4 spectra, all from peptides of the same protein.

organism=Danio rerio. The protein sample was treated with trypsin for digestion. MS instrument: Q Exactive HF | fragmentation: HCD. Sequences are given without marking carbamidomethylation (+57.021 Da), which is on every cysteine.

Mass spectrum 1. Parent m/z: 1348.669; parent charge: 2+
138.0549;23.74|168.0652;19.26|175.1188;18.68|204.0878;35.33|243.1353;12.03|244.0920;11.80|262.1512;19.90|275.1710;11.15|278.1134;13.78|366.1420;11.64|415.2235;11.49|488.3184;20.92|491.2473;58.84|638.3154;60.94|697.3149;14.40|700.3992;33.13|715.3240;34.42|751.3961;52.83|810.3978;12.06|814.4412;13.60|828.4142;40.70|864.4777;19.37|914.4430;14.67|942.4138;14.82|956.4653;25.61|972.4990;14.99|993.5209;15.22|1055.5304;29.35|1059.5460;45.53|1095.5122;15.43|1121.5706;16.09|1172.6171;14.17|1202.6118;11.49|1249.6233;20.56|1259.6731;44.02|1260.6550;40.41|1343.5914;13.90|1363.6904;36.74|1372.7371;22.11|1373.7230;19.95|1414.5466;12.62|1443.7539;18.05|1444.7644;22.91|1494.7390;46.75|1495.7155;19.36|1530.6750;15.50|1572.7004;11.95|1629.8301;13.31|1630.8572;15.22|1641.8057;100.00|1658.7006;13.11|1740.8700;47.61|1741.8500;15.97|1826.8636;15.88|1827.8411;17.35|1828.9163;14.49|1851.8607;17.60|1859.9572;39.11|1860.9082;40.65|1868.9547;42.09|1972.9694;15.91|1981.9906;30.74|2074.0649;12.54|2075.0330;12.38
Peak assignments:
| m/z | ion |
|---|---|
| 275.1710 | y2+ +QK |
| 491.2473 | y4+ +SE |
| 638.3154 | y5+ +F |
| 751.3961 | y6+ +L |
| 864.4777 | y7+ +L |
| 993.5209 | y8+ +E |
| 1121.5706 | y9+ +Q |
| 1249.6233 | y10+ +Q |
| 1363.6904 | y11+ +N |
| 1494.7390 | y12+ +M |
| 1641.8057 | y13+ +F |
| 1740.8700 | y14+ +V |
| 1868.9547 | y15+ +Q |
| 1981.9906 | y16+ +L |
| 715.3240 | b7+ |
| 828.4142 | b8+ +L |
| 956.4653 | b9+ +Q |
| 1055.5304 | b10+ +V |
| 1202.6118 | b11+ +F |
| 1851.8607 | y15-NH3+ |
| 697.3149 | b7-H2O+ |
| 810.3978 | b8-H2O+ |
| 243.1353 | int(EL) |
| 244.0920 | int(DQ) |
Likeliest peptide: LADTADQLQVFMNQQELLFSEQK
Estimated confidence: almost certain
Another precursor seems to contribute: YNSWATINDWAISISSANPDLISR, charge 2, m/z 1347.66; its peaks: y1+ 175.1188, y2+ 262.1512, b2+ 278.1134, y4+ 488.3184, y6+ 700.3992, y7+ 814.4412, y10+ 1059.5460, y13+ 1372.7371

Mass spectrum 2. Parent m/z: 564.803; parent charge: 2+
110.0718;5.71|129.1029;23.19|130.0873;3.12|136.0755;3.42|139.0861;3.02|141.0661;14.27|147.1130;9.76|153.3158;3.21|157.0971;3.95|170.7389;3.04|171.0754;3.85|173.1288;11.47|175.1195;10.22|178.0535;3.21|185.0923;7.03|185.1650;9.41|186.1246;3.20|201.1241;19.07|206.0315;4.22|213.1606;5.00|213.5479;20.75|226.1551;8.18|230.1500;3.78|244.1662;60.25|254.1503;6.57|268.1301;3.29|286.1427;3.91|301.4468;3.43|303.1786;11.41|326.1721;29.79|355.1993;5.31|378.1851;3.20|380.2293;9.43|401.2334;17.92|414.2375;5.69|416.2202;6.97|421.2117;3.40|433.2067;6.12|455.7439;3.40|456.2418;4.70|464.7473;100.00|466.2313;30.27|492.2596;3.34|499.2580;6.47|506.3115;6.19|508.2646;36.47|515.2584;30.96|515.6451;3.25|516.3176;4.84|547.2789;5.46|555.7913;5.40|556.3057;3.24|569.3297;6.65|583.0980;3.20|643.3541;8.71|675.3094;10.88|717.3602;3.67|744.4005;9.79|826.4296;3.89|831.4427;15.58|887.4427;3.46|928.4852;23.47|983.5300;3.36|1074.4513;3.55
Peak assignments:
| m/z | ion |
|---|---|
| 175.1195 | y1+ +R |
| 303.1786 | y3+ +GA |
| 515.2584 | y5+ +PD |
| 643.3541 | y6+ +K |
| 744.4005 | y7+ +T |
| 416.2202 | y8++ +S |
| 928.4852 | y9+ +P |
| 464.7473 | y9++ |
| 508.2646 | y10++ +S |
| 201.1241 | b2+ +IS |
| 826.4296 | b8+ |
| 455.7439 | y9-H2O++ |
| 499.2580 | y10-H2O++ |
| 173.1288 | a2+ |
| 157.0971 | int(SP-CO) |
| 185.0923 | int(SP) |
| 226.1551 | int(KP) |
| 230.1500 | int(TK) |
| 268.1301 | int(PST-H2O) |
| 286.1427 | int(PST) |
| 414.2375 | int(PSTK) |
Likeliest peptide: ISPSTKPDGAR
Estimated confidence: almost certain

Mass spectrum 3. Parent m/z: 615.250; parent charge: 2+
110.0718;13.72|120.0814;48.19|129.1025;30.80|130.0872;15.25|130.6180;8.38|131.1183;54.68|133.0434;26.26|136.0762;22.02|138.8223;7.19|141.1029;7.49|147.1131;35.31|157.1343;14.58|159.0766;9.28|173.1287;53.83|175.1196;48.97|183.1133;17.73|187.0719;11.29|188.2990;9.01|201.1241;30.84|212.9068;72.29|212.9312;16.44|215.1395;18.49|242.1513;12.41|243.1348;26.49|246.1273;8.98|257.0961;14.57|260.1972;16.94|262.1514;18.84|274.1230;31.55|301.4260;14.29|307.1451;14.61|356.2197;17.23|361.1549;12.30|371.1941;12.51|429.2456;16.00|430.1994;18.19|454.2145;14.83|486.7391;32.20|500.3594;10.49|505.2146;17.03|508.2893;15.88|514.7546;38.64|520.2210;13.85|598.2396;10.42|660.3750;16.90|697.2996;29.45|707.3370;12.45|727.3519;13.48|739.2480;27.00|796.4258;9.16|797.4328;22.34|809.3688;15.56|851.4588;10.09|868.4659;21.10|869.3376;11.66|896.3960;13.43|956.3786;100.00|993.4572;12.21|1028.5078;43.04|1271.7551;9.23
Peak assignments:
| m/z | ion |
|---|---|
| 147.1131 | y1+ +K |
| 307.1451 | y2+ +C |
| 454.2145 | y3+ +F |
| 697.2996 | y6+ +GAD |
| 956.3786 | y9+ +SGD |
| 274.1230 | b2+ +LC |
| 361.1549 | b3+ +S |
| 129.1025 | y1-H2O+ |
| 130.0872 | y1-NH3+ |
| 246.1273 | a2+ |
| 120.0814 | imm F |
| 133.0434 | imm C(cam) |
Likeliest peptide: LCSGDGADFCK
Estimated confidence: almost certain

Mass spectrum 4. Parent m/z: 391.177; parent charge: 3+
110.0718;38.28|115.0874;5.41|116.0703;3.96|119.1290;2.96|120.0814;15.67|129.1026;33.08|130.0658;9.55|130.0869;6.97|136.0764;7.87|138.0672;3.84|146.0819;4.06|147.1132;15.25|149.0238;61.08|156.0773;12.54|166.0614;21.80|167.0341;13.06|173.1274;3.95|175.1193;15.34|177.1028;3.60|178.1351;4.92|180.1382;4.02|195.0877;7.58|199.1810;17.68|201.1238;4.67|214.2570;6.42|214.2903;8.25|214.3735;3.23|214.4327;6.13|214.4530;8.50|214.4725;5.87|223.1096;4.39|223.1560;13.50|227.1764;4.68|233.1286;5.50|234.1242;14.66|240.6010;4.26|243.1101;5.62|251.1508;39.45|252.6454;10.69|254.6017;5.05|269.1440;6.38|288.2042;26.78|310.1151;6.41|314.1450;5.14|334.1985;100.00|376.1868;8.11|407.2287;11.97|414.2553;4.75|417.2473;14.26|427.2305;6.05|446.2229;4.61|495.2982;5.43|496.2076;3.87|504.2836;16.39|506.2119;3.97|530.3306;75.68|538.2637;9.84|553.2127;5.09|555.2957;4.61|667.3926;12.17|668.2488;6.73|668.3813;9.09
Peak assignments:
| m/z | ion |
|---|---|
| 147.1132 | y1+ +K |
| 407.2287 | y3+ +PY |
| 504.2836 | y4+ +P |
| 252.6454 | y4++ |
| 195.0877 | b2+ +GH |
| 310.1151 | b3+ +D |
| 553.2127 | b5+ +WG |
| 668.2488 | b6+ +D |
| 129.1026 | y1-H2O+ |
| 130.0869 | y1-NH3+ |
| 110.0718 | imm H |
| 136.0764 | imm Y |
Likeliest peptide: GHDWGDPPYK
Estimated confidence: almost certain

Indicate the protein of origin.
Sushi domain-containing protein 2 isoform X1 (susd2, A0AC58JNN6).

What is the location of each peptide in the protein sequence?
ISPSTKPDGAR (243-253), GHDWGDPPYK (381-390), LADTADQLQVFMNQQELLFSEQK (512-534), LCSGDGADFCK (674-684).

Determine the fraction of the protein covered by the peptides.
The protein has 825 residues and they cover 55 of them (7%).